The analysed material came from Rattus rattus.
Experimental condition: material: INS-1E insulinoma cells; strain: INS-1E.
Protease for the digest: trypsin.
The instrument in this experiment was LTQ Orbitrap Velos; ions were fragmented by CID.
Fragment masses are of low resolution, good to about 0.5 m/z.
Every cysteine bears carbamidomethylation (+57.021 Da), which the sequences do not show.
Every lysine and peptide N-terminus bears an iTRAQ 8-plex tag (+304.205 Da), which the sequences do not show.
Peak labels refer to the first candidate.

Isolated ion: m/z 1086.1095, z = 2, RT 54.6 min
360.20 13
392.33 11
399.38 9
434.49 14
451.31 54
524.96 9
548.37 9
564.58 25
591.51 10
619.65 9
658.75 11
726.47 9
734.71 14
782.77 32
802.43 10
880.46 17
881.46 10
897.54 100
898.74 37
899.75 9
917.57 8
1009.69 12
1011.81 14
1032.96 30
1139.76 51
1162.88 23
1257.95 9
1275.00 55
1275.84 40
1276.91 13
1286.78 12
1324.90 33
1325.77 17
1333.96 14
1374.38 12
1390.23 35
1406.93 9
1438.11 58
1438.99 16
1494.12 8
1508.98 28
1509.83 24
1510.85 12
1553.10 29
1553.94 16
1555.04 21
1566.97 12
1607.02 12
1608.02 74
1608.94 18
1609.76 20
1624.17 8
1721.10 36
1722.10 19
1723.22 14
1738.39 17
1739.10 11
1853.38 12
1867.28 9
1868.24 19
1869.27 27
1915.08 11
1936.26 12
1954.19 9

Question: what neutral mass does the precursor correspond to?
Result 2170.204 Da; calc: (m/z − 1.00728) × 2.

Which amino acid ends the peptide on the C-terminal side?
K (lysine).

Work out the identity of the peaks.
b1	434.49
y1	451.31
b2	548.37
y2	564.58
a3	591.51
b3	619.65
y4	734.71
b4	782.77
b5-NH3	880.46
b5-NH3 iso1	881.46
b5	897.54
b5 iso1	898.74
y7	1032.96
b7	1139.76
y9-NH3	1257.95
y9	1275.00
y9 iso1	1275.84
b9	1324.90
b9 iso1	1325.77
y10	1390.23
b10	1438.11
b10 iso1	1438.99
b11	1508.98
b11 iso1	1509.83
y11	1553.10
y11 iso1	1553.94
y12-NH3	1607.02
b12	1608.02
b12 iso1	1608.94
y12	1624.17
b13	1721.10
b13 iso1	1722.10
y13	1738.39

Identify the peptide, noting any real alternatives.
ENAYDLEANLAVLK - 99%

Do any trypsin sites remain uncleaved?
It has none.

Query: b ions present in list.
b1, b2, b3, b4, b5, b7, b9, b10, b11, b12 and b13.

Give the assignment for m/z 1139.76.
For m/z 1139.76, the assignment is b7: the first 7 residues (ENAYDLE), charge 1+.